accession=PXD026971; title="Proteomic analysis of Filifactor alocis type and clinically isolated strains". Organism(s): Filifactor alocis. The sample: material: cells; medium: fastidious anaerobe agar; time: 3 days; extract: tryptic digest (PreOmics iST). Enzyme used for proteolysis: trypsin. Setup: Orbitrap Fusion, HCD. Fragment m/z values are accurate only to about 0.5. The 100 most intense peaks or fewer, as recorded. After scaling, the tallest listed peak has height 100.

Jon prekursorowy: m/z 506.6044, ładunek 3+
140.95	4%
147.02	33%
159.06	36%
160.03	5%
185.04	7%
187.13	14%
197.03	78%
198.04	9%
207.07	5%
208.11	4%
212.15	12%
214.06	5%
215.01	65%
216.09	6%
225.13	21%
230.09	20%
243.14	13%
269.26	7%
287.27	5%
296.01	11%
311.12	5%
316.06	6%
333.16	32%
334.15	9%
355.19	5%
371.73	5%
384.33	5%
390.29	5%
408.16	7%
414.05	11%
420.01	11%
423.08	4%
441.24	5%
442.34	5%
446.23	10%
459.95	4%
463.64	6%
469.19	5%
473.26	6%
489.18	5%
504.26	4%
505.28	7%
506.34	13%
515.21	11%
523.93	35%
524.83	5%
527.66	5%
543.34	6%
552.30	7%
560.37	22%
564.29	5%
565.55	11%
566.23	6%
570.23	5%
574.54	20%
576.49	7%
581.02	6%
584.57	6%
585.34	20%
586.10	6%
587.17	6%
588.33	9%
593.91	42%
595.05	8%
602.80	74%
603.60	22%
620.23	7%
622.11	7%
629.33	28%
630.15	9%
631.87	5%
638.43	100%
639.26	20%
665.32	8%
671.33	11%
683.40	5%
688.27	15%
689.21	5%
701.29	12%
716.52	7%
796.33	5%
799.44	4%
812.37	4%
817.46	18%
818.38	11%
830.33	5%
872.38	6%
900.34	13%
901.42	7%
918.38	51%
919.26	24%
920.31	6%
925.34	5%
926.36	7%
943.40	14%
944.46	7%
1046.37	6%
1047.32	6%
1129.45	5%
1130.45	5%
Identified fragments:
y(1): 147.02
y(2): 333.16
y(3): 446.23
y(4): 560.37
y(5): 688.27
y(6): 817.46
y(7): 918.38
y(8)++: 523.93
y(9)++: 574.54
y(10)++: 602.80
y(11)++: 638.43
b(2): 243.14
b(7): 701.29
b(8): 830.33
y(5)-NH3: 671.33
y(11)-H2O++: 629.33
b(2)-H2O: 225.13
b(3)-H2O: 296.01
b(8)-H2O: 812.37
a(2): 215.01
y(8)-NH3++ or y(8)-H2O++: 515.21
imm. W: 159.06
y(5) iso1: 689.21
y(6) iso1: 818.38
y(7) iso1: 919.26
Interpretation: ELAGTKTEQNLWK 99%
Chemical formula: C67H108N18O22; Theoretical neutral mass: 1516.7886 Da; Precursor error: +1.9 ppm; Source protein: Rubredoxin (HMPREF0389_01209, D6GSX2); Organism: Filifactor alocis; Observed mass: 1516.791 Da